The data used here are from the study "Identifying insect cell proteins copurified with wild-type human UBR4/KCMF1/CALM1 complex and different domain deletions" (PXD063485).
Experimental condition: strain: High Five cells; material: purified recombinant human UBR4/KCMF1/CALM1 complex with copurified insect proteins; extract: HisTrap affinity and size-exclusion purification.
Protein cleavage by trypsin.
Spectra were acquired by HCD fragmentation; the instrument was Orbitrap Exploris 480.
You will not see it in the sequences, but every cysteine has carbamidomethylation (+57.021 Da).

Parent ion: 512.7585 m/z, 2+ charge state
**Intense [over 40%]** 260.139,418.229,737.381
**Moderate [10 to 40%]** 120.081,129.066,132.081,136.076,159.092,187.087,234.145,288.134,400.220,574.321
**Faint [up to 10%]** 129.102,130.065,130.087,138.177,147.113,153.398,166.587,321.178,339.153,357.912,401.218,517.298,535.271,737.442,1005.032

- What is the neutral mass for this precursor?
  It comes to 1023.502 Da, via (m/z − 1.00728) × 2.

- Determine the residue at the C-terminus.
  Lysine, written K.

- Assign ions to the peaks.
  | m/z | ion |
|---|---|
| 129.102 | y1-H2O |
| 130.087 | y1-NH3 |
| 136.076 | Imm-Y |
| 147.113 | y1 |
| 159.092 | Imm-W |
| 234.145 | y2 |
| 260.139 | a2 |
| 288.134 | b2 |
| 321.178 | y3 |
| 400.220 | y4-H2O |
| 418.229 | y4 |
| 517.298 | y5 |
| 574.321 | y6 |
| 737.381 | y7 |

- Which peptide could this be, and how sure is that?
  TWYGVPSSK [0.99]

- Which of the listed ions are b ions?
  b2.

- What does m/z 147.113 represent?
  mz=147.113; ion=y1; description=the last residue (K), charge 1+

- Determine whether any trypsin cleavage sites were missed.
  No site was missed.

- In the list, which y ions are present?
  y1, y2, y3, y4, y5, y6 and y7.